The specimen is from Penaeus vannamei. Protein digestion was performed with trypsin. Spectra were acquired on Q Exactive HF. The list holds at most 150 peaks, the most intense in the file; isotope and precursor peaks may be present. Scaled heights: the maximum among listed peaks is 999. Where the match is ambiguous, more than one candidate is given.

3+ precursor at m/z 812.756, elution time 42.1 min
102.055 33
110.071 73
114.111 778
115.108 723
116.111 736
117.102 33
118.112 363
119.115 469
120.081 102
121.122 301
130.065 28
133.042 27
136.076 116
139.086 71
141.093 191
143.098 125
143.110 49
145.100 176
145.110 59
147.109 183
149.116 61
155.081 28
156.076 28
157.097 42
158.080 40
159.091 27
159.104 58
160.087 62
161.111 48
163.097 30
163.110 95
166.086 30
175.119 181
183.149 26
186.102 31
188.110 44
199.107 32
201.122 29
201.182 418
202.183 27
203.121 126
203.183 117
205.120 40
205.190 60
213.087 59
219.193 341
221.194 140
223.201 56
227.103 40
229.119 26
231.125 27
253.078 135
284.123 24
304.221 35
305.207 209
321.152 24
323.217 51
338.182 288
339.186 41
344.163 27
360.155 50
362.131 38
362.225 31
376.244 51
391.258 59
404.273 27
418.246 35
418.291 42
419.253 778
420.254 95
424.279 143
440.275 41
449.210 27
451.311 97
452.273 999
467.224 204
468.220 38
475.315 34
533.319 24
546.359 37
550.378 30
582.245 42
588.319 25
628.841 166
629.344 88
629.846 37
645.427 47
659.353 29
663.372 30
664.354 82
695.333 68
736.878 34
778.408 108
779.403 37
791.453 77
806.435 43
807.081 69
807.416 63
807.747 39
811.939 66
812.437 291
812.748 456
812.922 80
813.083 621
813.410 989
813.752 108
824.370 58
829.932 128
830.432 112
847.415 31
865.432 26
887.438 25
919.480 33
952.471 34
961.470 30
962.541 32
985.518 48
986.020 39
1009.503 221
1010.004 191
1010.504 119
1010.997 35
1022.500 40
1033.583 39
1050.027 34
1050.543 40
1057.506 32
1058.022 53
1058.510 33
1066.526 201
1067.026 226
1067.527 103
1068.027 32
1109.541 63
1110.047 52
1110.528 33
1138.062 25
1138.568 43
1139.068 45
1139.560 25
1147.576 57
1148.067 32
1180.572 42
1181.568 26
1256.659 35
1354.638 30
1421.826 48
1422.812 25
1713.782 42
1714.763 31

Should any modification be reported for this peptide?
Yes. To report: an iTRAQ 8-plex tag on the N-terminus and an iTRAQ 8-plex tag on K9.

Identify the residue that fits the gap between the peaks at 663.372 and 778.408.
The match is aspartate (D): gap 115.036, residue mass 115.027.

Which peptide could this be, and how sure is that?
[+304.2054]-NPFDSVTDK[+304.2054]ELDEYR
Posterior probability: 99%

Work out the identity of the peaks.
y1 +R 175.119 | y2 +Y 338.182 | y3 +E 467.224 | y4 +D 582.245 | y5 +L 695.333 | y6 +E 824.370 | y7 +K[+304.2054] 1256.659 | y7²⁺ 628.841 | y9²⁺ +TD 736.878 | y11²⁺ +SV 829.932 | y12²⁺ +D 887.438 | y14²⁺ +PF 1009.503 | b1 +[+304.2054]-N 419.253 | b3 +PF 663.372 | b4 +D 778.408 | b5 +S 865.432 | b8 +VTD 1180.572 | b12²⁺ 985.518 | b13²⁺ +E 1050.027 | y2-NH3 321.152 | y3-H2O 449.210 | y13-NH3²⁺ 952.471 | b5-H2O 847.415 | b11-NH3²⁺ 919.480 | a1 391.258 | prec-NH3³⁺ 807.081 | prec³⁺ 812.748 | internal PFD 360.155 | E immonium 102.055 | Y immonium 136.076 | reporter ion 114.111 | reporter ion 115.108 | reporter ion 116.111 | reporter ion 117.102 | reporter ion 118.112 | reporter ion 119.115 | reporter ion 121.122 | y2 M+1 339.186 | b1 M+1 420.254 | y7²⁺ M+1 629.344 | y7²⁺ M+2 629.846 | prec-NH3³⁺ M+1 807.416 | prec-NH3³⁺ M+2 807.747 | prec³⁺ M+1 813.083 | y11²⁺ M+1 830.432 | b12²⁺ M+1 986.020 | y14²⁺ M+1 1010.004 | y14²⁺ M+2 1010.504 | y14²⁺ M+3 1010.997 | b8 M+1 1181.568

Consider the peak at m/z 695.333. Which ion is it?
The identity of the m/z 695.333 peak is y5: the last 5 residues (LDEYR), charge 1+.

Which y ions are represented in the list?
y1, y2, y3, y4, y5, y6, y7, y9, y11, y12 and y14.

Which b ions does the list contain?
b1, b3, b4, b5, b8, b12 and b13.

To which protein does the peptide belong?
Protein hu-li tai shao (C7M84_000625, A0A423TVY7), residues 580 to 594.